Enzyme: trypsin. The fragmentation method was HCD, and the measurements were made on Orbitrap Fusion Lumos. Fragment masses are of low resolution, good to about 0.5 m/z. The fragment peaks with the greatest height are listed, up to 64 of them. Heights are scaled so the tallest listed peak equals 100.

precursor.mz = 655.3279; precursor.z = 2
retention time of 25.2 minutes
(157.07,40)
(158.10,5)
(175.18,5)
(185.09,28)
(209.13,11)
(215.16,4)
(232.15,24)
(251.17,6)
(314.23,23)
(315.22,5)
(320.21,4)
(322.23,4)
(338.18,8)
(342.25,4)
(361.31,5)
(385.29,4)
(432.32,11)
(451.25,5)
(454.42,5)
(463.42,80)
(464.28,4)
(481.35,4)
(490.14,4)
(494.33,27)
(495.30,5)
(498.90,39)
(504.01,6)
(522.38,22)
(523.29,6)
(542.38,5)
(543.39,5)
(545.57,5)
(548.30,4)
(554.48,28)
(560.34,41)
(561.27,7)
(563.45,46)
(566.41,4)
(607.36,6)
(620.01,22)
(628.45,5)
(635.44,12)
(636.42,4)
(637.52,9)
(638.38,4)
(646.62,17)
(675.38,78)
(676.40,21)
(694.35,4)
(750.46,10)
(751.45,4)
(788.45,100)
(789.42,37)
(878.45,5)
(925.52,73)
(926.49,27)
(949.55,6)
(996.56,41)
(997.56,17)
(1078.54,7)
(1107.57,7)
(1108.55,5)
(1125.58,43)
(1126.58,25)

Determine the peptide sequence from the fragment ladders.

For the precursor at m/z 655.3279 in charge state 2+, the neutral mass is 1308.641 Da.

y-ion series, C-terminus onward, starting at 19.018 (water plus a proton):
y1 175.18: +156.16 = R
y2 232.15: +56.97 = G
y3 361.31: +129.16 = E
y4 432.32: +71.01 = A
y5 560.34: +128.02 = K/Q
y6 675.38: +115.04 = D
y7 788.45: +113.07 = L/I
y8 925.52: +137.07 = H
y9 996.56: +71.04 = A
y10 1125.58: +129.02 = E
What remains between the final y ion and the whole peptide (MH+)? 184.07 = a gap (could be A + L/I, or P + S, in either order)

b series, reading in from the N-terminus, initial value a proton (1.007):
b2 185.09: +184.08 = a gap (could be A + L/I, or P + S, in either order)
b3 314.23: +129.14 = E
b4 385.29: +71.06 = A
b5 522.38: +137.09 = H
b6 635.44: +113.06 = L/I
b7 750.46: +115.02 = D
b8 878.45: +127.99 = K/Q
b9 949.55: +71.10 = A
b10 1078.54: +128.99 = E
From the final b ion to the full peptide (MH+, water subtracted): 213.10 = a gap (could be G + R, or N + V, in either order)

These singly charged ions give only part of the sequence: (184.08 Da)EAHLD(K/Q)AEGR. L = Leu or Ile.

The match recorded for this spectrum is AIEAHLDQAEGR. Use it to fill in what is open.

184.08 Da is AI, whose residues add up to 184.121.
Whole peptide: calculated 1308.642 Da, measured 1308.641.

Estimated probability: 99%
What each peak is:
  788.45 y7
  463.42 y8^2
  675.38 y6
  925.52 y8
  563.45 y10^2
  1125.58 y10
  560.34 y5
  996.56 y9
  157.07 a2 or y1-H2O
  498.90 y9^2
  789.42 y7 iso1
  554.48 y10-H2O^2
  185.09 b2
  926.49 y8 iso1
  494.33 a5
  1126.58 y10 iso1
  232.15 y2
  314.23 b3
  620.01 y11^2
  522.38 b5
  676.40 y6 iso1
  997.56 y9 iso1
  646.62 p-H2O^2
  635.44 b6
  432.32 y4
  750.46 b7
  338.18 y6^2
  561.27 y5 iso1
  1078.54 b10
  949.55 b9
  523.29 b5 iso1
  361.31 y3
  543.39 y5-NH3
  175.18 y1
  878.45 b8
  542.38 y5-H2O
  385.29 b4
  636.42 b6 iso1
  751.45 b7 iso1
  215.16 y2-NH3